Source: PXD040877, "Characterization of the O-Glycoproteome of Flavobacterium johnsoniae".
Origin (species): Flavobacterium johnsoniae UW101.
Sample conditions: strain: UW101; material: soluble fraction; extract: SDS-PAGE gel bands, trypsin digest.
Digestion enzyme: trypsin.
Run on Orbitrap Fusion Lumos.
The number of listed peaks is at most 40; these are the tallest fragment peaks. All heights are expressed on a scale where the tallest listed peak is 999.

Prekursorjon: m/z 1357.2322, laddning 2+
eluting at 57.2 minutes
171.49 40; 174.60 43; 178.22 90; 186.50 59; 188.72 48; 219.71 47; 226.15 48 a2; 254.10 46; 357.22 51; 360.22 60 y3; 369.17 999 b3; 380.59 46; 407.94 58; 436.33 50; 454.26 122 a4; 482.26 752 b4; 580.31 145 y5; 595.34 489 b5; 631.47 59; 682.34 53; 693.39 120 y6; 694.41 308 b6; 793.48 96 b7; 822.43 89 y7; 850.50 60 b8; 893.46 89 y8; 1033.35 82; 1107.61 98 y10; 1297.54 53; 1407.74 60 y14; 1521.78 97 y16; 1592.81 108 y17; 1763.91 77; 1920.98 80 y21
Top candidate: (+26)-NLDIIVVGTGLAGGSAAATLAELGYNVK
Match probability: 0.90
Theoretical neutral mass: 2712.4698 Da; Mass error: -7.3 ppm; Bond coverage: 15 of 27; Protein: succinate dehydrogenase (Fjoh_0676, A5FM52); Protein positions: 33-60; Taxon: Flavobacterium johnsoniae; Stretches of unproven order: N1-D3, T9-L11, S15-A18, T19-L20, G24-Y25, N26-K28